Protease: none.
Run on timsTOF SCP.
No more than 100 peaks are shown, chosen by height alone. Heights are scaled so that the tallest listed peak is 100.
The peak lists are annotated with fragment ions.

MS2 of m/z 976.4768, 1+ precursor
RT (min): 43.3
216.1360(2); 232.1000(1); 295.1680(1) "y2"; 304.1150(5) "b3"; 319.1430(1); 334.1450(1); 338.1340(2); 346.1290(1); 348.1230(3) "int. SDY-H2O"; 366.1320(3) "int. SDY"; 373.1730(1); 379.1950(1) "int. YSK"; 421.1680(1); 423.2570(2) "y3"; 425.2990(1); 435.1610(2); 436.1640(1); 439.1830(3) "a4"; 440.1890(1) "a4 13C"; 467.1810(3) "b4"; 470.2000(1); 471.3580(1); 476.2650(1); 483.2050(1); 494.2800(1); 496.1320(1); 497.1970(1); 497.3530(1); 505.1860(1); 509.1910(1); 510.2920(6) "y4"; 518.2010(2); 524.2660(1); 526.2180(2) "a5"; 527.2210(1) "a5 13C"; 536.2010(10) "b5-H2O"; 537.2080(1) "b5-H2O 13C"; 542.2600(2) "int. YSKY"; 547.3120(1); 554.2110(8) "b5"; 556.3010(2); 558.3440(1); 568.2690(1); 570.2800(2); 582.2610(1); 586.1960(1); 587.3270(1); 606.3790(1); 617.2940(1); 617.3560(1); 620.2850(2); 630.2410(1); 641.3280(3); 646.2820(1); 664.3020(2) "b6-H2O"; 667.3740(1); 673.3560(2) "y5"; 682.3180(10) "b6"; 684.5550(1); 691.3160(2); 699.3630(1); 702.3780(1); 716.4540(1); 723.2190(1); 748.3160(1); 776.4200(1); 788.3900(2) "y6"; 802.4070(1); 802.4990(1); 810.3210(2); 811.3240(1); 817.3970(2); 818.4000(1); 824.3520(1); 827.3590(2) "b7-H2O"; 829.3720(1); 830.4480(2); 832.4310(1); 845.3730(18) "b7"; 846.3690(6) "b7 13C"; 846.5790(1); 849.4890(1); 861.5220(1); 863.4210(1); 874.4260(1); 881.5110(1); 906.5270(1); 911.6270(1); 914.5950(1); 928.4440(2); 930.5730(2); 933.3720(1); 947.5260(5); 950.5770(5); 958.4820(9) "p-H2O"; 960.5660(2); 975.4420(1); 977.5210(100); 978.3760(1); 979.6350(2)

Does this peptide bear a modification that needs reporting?
No, none to report.

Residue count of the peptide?
Its length is 8 residues.

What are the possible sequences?
TSDYSKYL
Match confidence: 99%
Other possibilities: nothing close

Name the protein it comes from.
Pro-glucagon (GCG, P01275), residues 59 to 66.

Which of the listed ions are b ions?
b3, b4, b5, b6 and b7.

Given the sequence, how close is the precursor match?
Error in ppm: +14.9 (calculated m/z 976.4622).

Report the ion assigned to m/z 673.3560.
Peak at m/z 673.3560, assigned y5: the last 5 residues (YSKYL), charge 1+.